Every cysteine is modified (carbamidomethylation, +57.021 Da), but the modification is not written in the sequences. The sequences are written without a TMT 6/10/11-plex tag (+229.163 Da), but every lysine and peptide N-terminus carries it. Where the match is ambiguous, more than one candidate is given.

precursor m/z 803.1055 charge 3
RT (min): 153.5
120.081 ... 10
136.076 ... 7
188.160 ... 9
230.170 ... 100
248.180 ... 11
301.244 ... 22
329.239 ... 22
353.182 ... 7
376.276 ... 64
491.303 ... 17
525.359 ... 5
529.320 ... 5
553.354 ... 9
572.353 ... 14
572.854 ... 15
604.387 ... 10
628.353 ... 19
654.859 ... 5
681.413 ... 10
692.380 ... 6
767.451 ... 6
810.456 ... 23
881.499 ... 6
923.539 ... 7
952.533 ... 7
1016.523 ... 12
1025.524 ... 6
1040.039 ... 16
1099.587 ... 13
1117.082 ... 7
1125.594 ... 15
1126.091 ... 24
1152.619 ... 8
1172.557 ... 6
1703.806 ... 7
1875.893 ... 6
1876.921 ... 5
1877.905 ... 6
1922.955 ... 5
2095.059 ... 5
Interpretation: VE[Dehydrated]LQELNDRFANYIDK - 0.90
Molecular formula: C103[13C]8H173N25[15N]2O32; Calculated mass: 2406.2949 Da; Error: -0.1 ppm; Bond coverage: 13 of 15; Protein: Vimentin (VIM, P08670); Taxon: Homo sapiens; Stretches of unproven order: E2-L3, N7-D8
Peak assignments: 120.081: imm. F, 136.076: imm. Y, 230.170: intact tag, 301.244: a1, 329.239: b1, 353.182: E[Dehydrated]LQ internal, 376.276: y1, 491.303: y2, 525.359: a3, 553.354: b3, 604.387: y3, 628.353: y8^2, 654.859: b9^2, 681.413: b4, 767.451: y4, 810.456: b5, 881.499: y5, 923.539: b6, 952.533: y6, 1016.523: b15^2, 1040.039: y15^2, 1152.619: b8

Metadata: The sample analysed here came from Homo sapiens. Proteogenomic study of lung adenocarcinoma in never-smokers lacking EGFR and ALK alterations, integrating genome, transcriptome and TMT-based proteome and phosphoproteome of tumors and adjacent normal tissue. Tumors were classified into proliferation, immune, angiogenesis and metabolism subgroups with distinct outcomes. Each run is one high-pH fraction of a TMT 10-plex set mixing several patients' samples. Sample details: material: lung tissue; clinical group: never-smoker lung adenocarcinoma without EGFR or ALK alteration; extract: tryptic peptides, high-pH reversed-phase fraction, global proteome; fraction: 6. The proteins had been digested by trypsin. Spectra were acquired by HCD fragmentation; the instrument was Q Exactive.